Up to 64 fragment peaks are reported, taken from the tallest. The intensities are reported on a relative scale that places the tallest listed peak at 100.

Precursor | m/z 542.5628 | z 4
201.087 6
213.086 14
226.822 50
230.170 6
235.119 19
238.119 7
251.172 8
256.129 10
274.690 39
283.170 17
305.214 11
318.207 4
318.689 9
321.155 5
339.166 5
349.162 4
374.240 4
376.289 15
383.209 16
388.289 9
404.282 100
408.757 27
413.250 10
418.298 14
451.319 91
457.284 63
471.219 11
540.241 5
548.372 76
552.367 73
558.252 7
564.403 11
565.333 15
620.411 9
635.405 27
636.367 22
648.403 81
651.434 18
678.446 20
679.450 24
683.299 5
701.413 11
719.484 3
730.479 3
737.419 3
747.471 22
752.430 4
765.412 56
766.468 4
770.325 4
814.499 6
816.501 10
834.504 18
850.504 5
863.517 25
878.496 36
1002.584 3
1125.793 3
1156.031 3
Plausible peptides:
  (+304.21)-VPFVSPASTNPDVTK(+304.21) (99%)
Modifications: a TMTpro tag on the N-terminus and a TMTpro tag on K15
Elemental formula: C86[13C]14H161N19[15N]4O29
Error: +1.8 ppm
Protein's organism: Bdellovibrio bacteriovorus
Neutral mass: 2166.222 Da
Order not fixed by the main ion series: P2-F3, P6-A7, S8-N10
Ion assignments: 238.119 -> internal-SPA-H2O, 256.129 -> internal-SPA, 305.214 -> intact tag, 376.289 -> a1, 404.282 -> b1, 451.319 -> y1, 471.219 -> internal-PASTN, 552.367 -> y2, 620.411 -> a3, 648.403 -> b3, 651.434 -> y3, 747.471 -> b4, 766.468 -> y4, 834.504 -> b5, 863.517 -> y5, 1002.584 -> b7
Likely co-fragmented peptide: (+304.21)-LM(+15.99)AELLSPK(+304.21), charge 3, m/z 542.66; its peaks: 548.372 -> y2, 565.333 -> b2, 635.405 -> y3, 636.367 -> b3, 765.412 -> b4, 878.496 -> b5

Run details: The sample is from Bdellovibrio bacteriovorus HD100. The digest was prepared with trypsin. The measurements were made on Orbitrap Fusion Lumos.